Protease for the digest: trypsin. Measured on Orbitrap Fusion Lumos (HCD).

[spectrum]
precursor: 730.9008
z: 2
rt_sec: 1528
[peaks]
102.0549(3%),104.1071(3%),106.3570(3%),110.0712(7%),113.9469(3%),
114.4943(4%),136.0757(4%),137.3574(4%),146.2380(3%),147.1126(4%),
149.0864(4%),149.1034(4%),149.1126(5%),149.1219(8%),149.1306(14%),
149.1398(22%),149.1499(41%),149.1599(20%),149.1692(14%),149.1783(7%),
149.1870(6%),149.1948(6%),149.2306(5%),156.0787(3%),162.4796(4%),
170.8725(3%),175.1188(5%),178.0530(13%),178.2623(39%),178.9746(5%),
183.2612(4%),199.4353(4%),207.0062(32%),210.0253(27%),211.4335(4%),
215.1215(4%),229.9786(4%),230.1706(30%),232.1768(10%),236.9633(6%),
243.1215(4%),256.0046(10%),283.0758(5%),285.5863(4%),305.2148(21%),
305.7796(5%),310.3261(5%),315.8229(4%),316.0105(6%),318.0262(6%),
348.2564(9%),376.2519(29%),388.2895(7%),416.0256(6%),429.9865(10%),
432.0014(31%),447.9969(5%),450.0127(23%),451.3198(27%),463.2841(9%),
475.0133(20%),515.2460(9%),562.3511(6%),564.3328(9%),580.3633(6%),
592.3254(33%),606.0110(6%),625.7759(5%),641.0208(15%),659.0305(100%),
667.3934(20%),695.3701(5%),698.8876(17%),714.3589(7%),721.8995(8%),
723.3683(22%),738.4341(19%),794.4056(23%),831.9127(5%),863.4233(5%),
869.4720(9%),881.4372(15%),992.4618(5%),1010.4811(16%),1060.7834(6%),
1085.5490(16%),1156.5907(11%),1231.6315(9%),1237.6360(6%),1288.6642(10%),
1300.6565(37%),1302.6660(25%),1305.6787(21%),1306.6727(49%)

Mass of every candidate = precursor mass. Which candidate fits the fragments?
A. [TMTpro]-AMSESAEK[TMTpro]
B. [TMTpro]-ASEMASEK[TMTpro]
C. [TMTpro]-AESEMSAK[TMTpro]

Choice B ([TMTpro]-ASEMASEK[TMTpro]). Matched fragment ions of the b and y series: 8 for A, 13 for B and 6 for C.

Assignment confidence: firm, 99%
Peak labels: 102.0549 -> imm. E | 305.2148 -> tag ion | 348.2564 -> a1 | 376.2519 -> b1 | 451.3198 -> y1 | 463.2841 -> b2 | 562.3511 -> y2-H2O | 564.3328 -> a3 | 580.3633 -> y2 | 592.3254 -> b3 | 667.3934 -> y3 | 695.3701 -> a4 | 721.8995 -> precursor-H2O^2 | 723.3683 -> b4 | 738.4341 -> y4 | 794.4056 -> b5 | 863.4233 -> b6-H2O | 869.4720 -> y5 | 881.4372 -> b6 | 992.4618 -> b7-H2O | 1010.4811 -> b7 | 1085.5490 -> y7